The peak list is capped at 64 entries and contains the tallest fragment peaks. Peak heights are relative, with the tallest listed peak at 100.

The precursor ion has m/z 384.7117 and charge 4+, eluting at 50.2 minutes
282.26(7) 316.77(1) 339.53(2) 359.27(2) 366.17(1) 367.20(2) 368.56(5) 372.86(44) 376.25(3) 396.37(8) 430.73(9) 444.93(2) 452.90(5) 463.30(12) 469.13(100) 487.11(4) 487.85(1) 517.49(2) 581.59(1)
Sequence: MDKQEIIDFIKR
Confidence in the match: 0.99
Modifications: none
Elemental formula: C68H114N18O20S
Calculated monoisotopic mass: 1534.8177 Da
Intensity explained: 90%
Cleavages seen: 6 of 11
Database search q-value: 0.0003
Observed mass: 1534.818 Da
Fragment ions: {"y4^2": 282.26, "y6^2": 396.37, "y7^2": 452.90, "y8^2": 517.49, "y10^3": 430.73, "y11^3": 469.13, "b6^2": 372.86, "b8^2": 487.11, "y11-H2O^3 or y11-NH3^3": 463.30}

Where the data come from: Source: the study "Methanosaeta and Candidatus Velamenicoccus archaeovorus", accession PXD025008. Protein digestion was performed with trypsin. Fragmentation by CID; spectra measured on LTQ Orbitrap Velos. Fragments were measured at unit resolution, so match them within 0.5 m/z.